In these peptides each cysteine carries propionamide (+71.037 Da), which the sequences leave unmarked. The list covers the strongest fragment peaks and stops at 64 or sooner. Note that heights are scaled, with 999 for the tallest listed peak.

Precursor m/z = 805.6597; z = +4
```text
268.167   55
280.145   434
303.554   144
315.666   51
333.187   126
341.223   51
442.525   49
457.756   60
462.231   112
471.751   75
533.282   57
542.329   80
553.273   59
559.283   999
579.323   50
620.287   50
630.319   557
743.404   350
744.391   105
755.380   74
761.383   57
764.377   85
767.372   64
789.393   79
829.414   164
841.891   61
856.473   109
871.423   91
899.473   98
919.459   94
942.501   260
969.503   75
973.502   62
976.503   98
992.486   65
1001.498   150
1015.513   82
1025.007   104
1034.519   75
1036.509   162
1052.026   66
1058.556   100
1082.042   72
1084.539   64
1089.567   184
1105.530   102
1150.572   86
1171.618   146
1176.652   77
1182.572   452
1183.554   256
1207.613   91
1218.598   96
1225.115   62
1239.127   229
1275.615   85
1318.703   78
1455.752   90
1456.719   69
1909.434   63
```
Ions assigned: {"333.187": "y3 +ASR", "462.231": "y4 +E", "559.283": "y5 +P", "280.145": "y5++", "630.319": "y6 +A", "315.666": "y6++", "743.404": "y7 +L", "856.473": "y8 +I", "1058.556": "y10 +SD", "1171.618": "y11 +L", "1318.703": "y12 +F", "1455.752": "y13 +H", "899.473": "y17++", "1001.498": "y19++ +GM[Oxidation]", "579.323": "b5", "829.414": "b7 +YS", "942.501": "b8 +L", "471.751": "b8++", "1089.567": "b9 +F", "1218.598": "b10 +E", "1275.615": "b11 +G", "1025.007": "b18++", "1182.572": "b21++ +LSD", "1239.127": "b22++ +I", "969.503": "y19-CH4SO++", "992.486": "y19-H2O++"}
Sequences that fit:
  IPDRPYSLFEGM[Oxidation]AGTIHFLSDILAPEASR [0.99]
PTMs: oxidation on M12
Formula: C145H223N37O44S
Bonds covered: 17 of 28
Source protein: LanC-like protein 2 (LANCL2, A0AAF6DMH4)
Species: Bos taurus
Measured neutral mass: 3218.610 Da
Order taken from the database: I1-P5, Y6-S7, A13-I16, S20-D21, A27-R29

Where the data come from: Sample organism: Bos taurus. Experimental condition: strain: German Holstein; material: kidney cortex and medulla; medium: total mixed ration, 15% crude protein. Proteins were proteolysed with trypsin. Tandem mass spectra were obtained on Q Exactive HF.